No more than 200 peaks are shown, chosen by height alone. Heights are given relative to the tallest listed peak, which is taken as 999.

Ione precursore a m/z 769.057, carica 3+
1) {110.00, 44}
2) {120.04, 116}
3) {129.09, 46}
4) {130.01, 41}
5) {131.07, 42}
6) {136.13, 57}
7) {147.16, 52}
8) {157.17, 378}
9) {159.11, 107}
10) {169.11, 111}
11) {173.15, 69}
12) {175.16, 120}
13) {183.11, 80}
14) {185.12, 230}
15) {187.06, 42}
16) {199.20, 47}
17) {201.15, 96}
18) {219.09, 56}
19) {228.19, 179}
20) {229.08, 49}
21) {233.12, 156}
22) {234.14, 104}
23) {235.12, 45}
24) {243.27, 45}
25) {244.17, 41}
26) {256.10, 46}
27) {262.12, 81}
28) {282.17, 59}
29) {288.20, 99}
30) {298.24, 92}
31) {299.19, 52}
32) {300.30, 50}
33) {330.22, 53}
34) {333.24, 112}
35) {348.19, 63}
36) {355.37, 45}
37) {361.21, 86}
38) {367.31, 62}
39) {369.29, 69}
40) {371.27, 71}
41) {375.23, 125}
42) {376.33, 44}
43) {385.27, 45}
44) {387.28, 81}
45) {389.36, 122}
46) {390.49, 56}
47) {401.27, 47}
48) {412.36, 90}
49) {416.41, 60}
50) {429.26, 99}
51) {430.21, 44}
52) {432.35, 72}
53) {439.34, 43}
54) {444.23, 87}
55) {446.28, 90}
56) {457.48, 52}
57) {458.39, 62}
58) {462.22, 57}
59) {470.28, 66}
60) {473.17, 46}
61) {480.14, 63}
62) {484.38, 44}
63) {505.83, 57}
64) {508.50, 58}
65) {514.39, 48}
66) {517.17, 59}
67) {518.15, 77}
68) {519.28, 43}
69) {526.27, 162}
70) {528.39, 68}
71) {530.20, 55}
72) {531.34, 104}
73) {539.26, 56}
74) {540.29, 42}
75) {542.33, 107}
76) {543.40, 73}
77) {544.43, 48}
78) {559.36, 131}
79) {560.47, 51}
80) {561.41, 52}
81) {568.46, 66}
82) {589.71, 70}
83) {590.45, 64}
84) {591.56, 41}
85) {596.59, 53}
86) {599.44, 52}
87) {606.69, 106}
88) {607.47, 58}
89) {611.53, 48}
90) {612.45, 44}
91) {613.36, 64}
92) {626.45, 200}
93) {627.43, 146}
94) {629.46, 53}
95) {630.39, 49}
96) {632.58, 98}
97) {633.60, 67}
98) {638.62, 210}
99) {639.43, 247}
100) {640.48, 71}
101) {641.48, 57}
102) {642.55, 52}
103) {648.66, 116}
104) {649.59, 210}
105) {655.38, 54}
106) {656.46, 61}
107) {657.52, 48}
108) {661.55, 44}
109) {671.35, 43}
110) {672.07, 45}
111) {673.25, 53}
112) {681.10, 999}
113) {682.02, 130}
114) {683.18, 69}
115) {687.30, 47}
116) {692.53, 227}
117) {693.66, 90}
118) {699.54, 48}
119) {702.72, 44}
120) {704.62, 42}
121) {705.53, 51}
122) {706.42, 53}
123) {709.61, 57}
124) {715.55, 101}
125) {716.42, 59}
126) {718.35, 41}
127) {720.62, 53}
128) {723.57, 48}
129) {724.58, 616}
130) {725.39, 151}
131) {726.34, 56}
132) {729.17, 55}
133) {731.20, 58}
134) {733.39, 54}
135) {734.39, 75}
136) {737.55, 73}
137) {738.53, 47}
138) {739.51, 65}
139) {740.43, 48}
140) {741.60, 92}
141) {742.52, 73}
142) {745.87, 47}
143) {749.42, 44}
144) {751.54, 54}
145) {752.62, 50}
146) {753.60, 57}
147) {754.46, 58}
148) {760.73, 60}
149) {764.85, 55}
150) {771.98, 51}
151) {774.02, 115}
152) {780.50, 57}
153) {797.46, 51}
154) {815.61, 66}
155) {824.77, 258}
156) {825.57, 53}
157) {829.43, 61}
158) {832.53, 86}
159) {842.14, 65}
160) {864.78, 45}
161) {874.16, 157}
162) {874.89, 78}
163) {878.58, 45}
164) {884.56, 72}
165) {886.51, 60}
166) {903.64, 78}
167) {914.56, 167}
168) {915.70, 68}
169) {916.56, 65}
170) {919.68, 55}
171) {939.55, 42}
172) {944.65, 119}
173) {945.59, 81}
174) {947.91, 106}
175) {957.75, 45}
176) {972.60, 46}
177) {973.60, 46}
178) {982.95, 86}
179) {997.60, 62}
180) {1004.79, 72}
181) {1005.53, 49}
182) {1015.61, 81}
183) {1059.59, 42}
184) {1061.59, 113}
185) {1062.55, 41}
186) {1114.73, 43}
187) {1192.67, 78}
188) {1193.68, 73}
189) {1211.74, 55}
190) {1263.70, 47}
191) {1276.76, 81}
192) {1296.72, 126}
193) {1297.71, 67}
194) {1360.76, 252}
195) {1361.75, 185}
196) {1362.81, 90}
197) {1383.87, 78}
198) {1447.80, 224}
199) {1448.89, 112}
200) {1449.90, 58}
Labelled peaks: y1 at 175.16, y2 at 288.20, y3 at 389.36, y4 at 526.27, y5 at 639.43, y6 at 754.46, y7 at 914.56, y8 at 1061.59, y9 at 1192.67, y10 at 1263.70, y10^2 at 632.58, y11 at 1360.76, y11^2 at 681.10, y12 at 1447.80, y12^2 at 724.58, y13^2 at 774.02, y14^2 at 824.77, y15^2 at 874.16, y16^2 at 947.91, b2 at 185.12, b3 at 298.24, b4 at 412.36, b5 at 559.36, y12-18^2 at 715.55, b5-17 at 542.33, a2 or y1-18 at 157.17, y8^2 or a5 at 531.34, Imm-F at 120.04, b5 13C at 560.47, y7 13C at 915.70, y8 13C at 1062.55, y9 13C at 1193.68, y11 13C at 1361.75, y12 13C at 1448.89
Rank 1: AILNFVTVSPAMM[+15.9949]C[+57.0215]DLHTLR, probability 95%
Mods: oxidation on M13 and carbamidomethylation on C14
Elemental formula: C100H165N27O29S3
Bonds covered: 18 of 19
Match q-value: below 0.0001
Protein: Rhoptry kinase family protein ROP11 (Incomplete catalytic triad) (ROP11, S8G6C2)
Observed mass: 2304.149 Da

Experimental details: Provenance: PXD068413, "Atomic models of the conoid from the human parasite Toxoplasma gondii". Sample from Toxoplasma gondii. The enzyme used for digestion was trypsin. Acquisition was done on Orbitrap Eclipse. Fragments were measured at unit resolution, so match them within 0.5 m/z.